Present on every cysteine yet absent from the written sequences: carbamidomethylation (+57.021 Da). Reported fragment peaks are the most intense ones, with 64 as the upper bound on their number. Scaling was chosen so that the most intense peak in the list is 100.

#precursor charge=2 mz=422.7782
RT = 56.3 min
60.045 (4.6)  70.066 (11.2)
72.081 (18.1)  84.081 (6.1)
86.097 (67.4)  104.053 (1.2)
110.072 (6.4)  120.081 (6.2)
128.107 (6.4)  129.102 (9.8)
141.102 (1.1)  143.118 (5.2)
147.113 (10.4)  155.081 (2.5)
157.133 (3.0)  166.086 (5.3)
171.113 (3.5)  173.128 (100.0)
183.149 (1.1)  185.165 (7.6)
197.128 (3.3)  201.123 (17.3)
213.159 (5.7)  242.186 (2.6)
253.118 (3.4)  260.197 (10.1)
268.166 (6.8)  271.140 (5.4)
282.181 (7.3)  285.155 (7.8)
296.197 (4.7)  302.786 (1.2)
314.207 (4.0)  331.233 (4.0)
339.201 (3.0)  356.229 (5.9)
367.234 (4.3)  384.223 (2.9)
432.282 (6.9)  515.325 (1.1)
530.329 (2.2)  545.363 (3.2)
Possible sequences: {"SLVITALK": "99%"}
Calculated mass: 843.5430 Da
Mass error: -1.3 ppm
Cleavages seen: 6 of 7
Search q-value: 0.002
Organism: Saccharomyces cerevisiae
Observed mass: 843.542 Da
Fragment annotation:
a1: 60.05
V immonium: 72.08
K-NH3 immonium: 84.08
L/I immonium: 86.10
y1-H2O: 129.10
y1: 147.11
a2: 173.13
internal-LV-CO: 185.17
b2: 201.12
internal-LV: 213.16
y2-H2O: 242.19
y2: 260.20
b3-H2O: 282.18
y3-NH3: 314.21
y3: 331.23
y4: 432.28
y5: 545.36

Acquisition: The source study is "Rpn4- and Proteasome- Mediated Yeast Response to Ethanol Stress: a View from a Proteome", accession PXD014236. The sample material stems from Saccharomyces cerevisiae. Baker's yeast strains (wild type, RPN4 deletion, and reduced-proteasome PRE1 promoter mutant) were exposed briefly to ethanol. The proteomes were compared to see how the ubiquitin-proteasome system and Rpn4 shape the ethanol stress response. Recorded for this sample: medium: YPD. Protease used: trypsin. Source instrument: Q Exactive HF.